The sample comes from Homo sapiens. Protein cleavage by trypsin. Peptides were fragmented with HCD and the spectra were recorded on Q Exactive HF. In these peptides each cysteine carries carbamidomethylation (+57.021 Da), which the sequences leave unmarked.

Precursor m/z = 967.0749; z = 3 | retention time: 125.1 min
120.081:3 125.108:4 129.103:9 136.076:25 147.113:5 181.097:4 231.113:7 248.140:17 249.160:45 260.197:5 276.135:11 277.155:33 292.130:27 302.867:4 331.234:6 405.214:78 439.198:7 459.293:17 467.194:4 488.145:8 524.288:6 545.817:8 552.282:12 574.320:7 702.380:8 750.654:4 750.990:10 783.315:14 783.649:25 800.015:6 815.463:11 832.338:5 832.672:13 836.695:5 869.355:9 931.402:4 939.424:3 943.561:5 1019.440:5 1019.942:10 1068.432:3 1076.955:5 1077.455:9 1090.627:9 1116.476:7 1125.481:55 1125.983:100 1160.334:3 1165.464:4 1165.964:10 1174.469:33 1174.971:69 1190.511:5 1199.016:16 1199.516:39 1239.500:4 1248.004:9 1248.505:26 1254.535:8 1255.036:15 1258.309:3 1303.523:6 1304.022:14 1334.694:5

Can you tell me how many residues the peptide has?
The peptide has 23 residues.

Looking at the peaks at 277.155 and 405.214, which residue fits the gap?
The gap comes to 128.059. The residue that fits is glutamine (Q), residue mass 128.059.

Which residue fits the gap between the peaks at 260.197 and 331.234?
Delta = 71.037; match: alanine (A) (residue mass 71.037).

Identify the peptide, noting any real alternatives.
IYQFPDCDS[Phospho]DEDEDFKLQDQALK, 0.99

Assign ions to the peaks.
  147.113 y1 +K
  260.197 y2 +L
  331.234 y3 +A
  459.293 y4 +Q
  574.320 y5 +D
  702.380 y6 +Q
  815.463 y7 +L
  943.561 y8 +K
  1090.627 y9 +F
  545.817 y9 2+
  1334.694 y11 +ED
  1068.432 y17 2+
  1174.469 y19 2+ +PD
  1248.004 y20 2+ +F
  832.338 y20 3+
  277.155 b2 +IY
  405.214 b3 +Q
  552.282 b4 +F
  129.103 y1-H2O
  939.424 y16-H3PO4 2+
  1019.440 y17-H3PO4 2+
  1076.955 y18-H3PO4 2+
  1125.481 y19-H3PO4 2+
  1165.464 y19-H2O 2+
  1165.964 y19-NH3 2+
  1199.016 y20-H3PO4 2+
  1239.500 y20-NH3 2+
  1303.523 y21-NH3 2+
  249.160 a2
  524.288 a4
  248.140 QF-CO internal
  276.135 QF internal
  292.130 YQ internal
  439.198 YQF internal
  488.145 PDCD internal
  120.081 immonium F
  136.076 immonium Y
  832.672 y20 3+ isotope
  1019.942 y17-H3PO4 2+ isotope
  1077.455 y18-H3PO4 2+ isotope
  1125.983 y19-H3PO4 2+ isotope
  1174.971 y19 2+ isotope
  1199.516 y20-H3PO4 2+ isotope
  1304.022 y21-NH3 2+ isotope